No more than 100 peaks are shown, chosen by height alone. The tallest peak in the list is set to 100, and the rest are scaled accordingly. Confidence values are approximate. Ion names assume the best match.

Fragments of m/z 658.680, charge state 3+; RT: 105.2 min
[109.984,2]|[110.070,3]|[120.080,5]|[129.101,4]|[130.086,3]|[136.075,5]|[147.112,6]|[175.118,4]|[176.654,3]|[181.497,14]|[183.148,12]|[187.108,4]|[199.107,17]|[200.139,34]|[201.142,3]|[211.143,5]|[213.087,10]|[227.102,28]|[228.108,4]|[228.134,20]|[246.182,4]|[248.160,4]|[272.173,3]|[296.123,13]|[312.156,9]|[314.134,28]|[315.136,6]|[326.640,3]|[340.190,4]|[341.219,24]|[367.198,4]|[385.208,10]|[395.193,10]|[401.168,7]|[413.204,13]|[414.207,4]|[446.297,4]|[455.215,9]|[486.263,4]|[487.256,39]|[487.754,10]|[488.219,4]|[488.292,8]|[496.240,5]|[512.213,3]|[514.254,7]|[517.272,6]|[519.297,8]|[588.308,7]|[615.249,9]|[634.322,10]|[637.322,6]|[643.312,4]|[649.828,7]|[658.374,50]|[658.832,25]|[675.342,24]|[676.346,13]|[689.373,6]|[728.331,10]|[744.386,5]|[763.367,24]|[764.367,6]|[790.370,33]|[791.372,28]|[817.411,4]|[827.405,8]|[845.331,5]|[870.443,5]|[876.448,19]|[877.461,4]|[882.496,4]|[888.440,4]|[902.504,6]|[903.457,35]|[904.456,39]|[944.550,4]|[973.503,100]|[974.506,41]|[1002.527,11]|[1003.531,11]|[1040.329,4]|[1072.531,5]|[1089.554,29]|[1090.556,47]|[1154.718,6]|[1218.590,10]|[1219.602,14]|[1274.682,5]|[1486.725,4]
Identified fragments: 147.112 is y1, 246.182 is y2, 519.297 is y4, 634.322 is y5, 763.367 is y6, 876.448 is y7, 973.503 is y8, 487.256 is y8^2, 1274.682 is y11, 817.411 is y14^2, 228.134 is b2, 341.219 is b3, 488.292 is b4, 888.440 is b8, 129.101 is y1-H2O, 130.086 is y1-NH3, 870.443 is b8-H2O, 200.139 is a2, 296.123 is int PDT-H2O, 314.134 is int PDT, 401.168 is int PDTS, 455.215 is int PLED, 488.219 is int DC(cam)IV, 514.254 is int PDTSL, 728.331 is int PLEDC(cam)I, 120.080 is immonium F, 201.142 is a2+i, 315.136 is int PDT+i, 487.754 is y8^2+i, 764.367 is y6+i, 974.506 is y8+i
Top candidate: NLIFPDTSLPLEDC(cam)IVK (confident, 99%)
Formula: C89H144N20O28S; Monoisotopic mass: 1973.0180 Da; Measured neutral mass: 1973.018 Da; Residues whose order the peaks leave open: N1-L2, P5-D6, T7-S8, C14-I15

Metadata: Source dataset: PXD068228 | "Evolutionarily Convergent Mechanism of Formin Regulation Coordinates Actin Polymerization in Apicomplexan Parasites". In terms of species, the sample is from Toxoplasma gondii ME49. Sample conditions: strain: ME49; extract: in-gel tryptic digest. Digestion protease: trypsin. The instrument was Orbitrap Eclipse.